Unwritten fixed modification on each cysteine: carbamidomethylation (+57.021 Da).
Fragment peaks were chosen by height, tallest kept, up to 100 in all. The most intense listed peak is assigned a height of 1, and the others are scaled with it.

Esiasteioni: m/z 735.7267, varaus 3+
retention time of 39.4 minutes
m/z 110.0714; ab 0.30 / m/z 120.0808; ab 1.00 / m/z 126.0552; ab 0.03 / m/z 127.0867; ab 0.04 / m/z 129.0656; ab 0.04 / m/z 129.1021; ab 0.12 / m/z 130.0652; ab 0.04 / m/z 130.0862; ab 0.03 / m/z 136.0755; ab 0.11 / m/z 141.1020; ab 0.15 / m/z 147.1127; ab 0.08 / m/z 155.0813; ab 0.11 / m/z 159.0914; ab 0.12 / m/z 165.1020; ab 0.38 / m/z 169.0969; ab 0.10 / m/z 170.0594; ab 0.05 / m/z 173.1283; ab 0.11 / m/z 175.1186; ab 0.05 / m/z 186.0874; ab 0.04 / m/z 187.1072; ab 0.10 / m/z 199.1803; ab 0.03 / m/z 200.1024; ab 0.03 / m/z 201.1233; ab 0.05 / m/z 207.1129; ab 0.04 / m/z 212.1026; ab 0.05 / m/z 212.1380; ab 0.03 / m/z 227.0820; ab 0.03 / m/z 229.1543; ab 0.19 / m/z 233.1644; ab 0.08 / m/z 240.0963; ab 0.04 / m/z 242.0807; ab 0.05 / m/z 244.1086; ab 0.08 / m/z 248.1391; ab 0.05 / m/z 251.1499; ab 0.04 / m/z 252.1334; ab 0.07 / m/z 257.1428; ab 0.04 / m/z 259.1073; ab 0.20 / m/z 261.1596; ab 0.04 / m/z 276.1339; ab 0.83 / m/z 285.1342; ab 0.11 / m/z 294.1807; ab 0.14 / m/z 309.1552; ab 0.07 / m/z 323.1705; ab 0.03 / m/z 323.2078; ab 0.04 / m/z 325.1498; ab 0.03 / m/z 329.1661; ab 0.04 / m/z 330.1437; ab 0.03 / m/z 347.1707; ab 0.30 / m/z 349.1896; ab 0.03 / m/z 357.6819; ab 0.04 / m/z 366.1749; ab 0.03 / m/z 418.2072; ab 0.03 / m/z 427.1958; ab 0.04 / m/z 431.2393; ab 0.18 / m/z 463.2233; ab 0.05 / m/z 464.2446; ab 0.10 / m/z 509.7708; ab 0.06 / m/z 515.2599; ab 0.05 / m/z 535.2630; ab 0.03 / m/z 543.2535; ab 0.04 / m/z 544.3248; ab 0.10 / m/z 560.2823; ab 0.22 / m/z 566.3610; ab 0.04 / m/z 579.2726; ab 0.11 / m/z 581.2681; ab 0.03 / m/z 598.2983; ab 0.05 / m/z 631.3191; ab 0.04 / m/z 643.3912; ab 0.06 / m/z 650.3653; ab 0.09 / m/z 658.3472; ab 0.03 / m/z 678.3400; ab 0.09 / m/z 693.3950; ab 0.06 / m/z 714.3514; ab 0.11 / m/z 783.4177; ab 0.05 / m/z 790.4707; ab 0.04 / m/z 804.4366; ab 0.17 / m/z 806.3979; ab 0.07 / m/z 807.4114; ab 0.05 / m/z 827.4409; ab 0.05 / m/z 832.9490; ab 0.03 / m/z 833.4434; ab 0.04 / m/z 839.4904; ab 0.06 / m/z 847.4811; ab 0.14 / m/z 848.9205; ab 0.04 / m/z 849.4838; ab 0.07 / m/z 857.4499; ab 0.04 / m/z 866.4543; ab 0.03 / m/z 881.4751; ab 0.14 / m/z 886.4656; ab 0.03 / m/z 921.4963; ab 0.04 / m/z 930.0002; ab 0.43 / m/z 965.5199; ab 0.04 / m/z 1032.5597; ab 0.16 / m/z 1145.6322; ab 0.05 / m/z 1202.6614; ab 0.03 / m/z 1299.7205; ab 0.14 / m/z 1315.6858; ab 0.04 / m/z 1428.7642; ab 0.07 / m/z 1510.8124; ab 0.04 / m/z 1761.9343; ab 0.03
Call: FQAPPGPPNPGLGQGFVLHFK, almost certain
Error: +2.3 ppm
Share of listed intensity explained: 64%
Bond coverage: 15 of 20
Source protein: Seizure 6-like protein 2 (SEZ6L2, Q6UXD5)
Position in protein: 616-636
Observed mass: 2204.158 Da
Residues the ladder does not order: F1-Q2, P8-N9, G11-L12, G13-Q14, G15-F16
Fragment matches: imm F (120.0808), b2 (276.1339), y18++ (930.0002), imm H (110.0714), b3 (347.1707), int(PPGPPN) (560.2823), b2-NH3 (259.1073), y3 (431.2393), y15++ (804.4366), y9 (1032.5597), int(AP-CO) (141.1020), y17++ (881.4751), y2 (294.1807), y7 (847.4811), y12 (1299.7205), y1-H2O (129.1021), int(PG) (155.0813), int(HF) (285.1342), int(AP) (169.0969), y4 (544.3248), y12++ (650.3653), y1 (147.1127), int(PPG) (252.1334), int(PPN) (309.1552), y5 (643.3912), b6 (598.2983), int(PN) (212.1026), a2 (248.1391), int(PG-CO) (127.0867), y19++ (965.5199), y16++ iso1 (833.4434), int(GQ) (186.0874), y14 (1510.8124), int(LH) (251.1499), b4-NH3 (427.1958), y1-NH3 (130.0862), int(GPPN) (366.1749), int(APPG) (323.1705), y16++ (832.9490), y17 (1761.9343), b3-NH3 (330.1437), y11 (1202.6614), b6-NH3 (581.2681), int(QA) (200.1024)

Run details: The sample was obtained from Homo sapiens. Experimental condition: material: urine; clinical group: healthy; extract: protein fraction (ultrafiltration retentate, digested); fraction: fraction 6; method: LC-MS/MS, Q Exactive. Fragmented using HCD.